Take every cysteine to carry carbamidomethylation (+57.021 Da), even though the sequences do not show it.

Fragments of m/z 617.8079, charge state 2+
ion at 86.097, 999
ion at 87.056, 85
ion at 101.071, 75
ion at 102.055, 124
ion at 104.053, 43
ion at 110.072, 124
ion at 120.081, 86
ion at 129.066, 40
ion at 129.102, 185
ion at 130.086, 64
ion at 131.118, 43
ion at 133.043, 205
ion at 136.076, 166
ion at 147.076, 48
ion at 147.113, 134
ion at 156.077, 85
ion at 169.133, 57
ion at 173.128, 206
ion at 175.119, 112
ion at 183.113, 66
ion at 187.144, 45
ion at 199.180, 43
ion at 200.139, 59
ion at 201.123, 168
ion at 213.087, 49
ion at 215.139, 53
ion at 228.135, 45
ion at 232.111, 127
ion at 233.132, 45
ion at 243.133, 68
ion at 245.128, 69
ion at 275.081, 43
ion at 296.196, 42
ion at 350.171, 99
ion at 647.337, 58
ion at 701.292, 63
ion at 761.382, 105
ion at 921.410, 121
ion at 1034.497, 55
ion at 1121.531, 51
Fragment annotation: 147.113 is y(1); 647.337 is y(6); 761.382 is y(7); 921.410 is y(8); 1034.497 is y(9); 1121.531 is y(10); 201.123 is b(2); 129.102 is y(1)-H2O; 130.086 is y(1)-NH3; 183.113 is b(2)-H2O; 296.196 is b(3)-H2O; 173.128 is a(2); 200.139 is int. NL-CO; 228.135 is int. NL; 275.081 is int. CN; 86.097 is imm. L/I; 87.056 is imm. N; 133.043 is imm. C(cam)
Likeliest peptide: ISLCNSDANLK
Estimated probability: 0.99
Share of listed intensity explained: 62%
Backbone bonds with an ion: 6 of 10
Measured neutral mass: 1233.601 Da

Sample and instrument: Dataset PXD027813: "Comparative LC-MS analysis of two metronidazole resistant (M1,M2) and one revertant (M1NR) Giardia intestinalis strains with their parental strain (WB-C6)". Sample origin: Giardia lamblia ATCC 50803. The sample: material: trophozoite cells; medium: TYI-S-33; strain: WB-C6; genotype: parental, metronidazole sensitive. The proteins underwent trypsin digestion. Acquisition: HCD on Q Exactive Plus.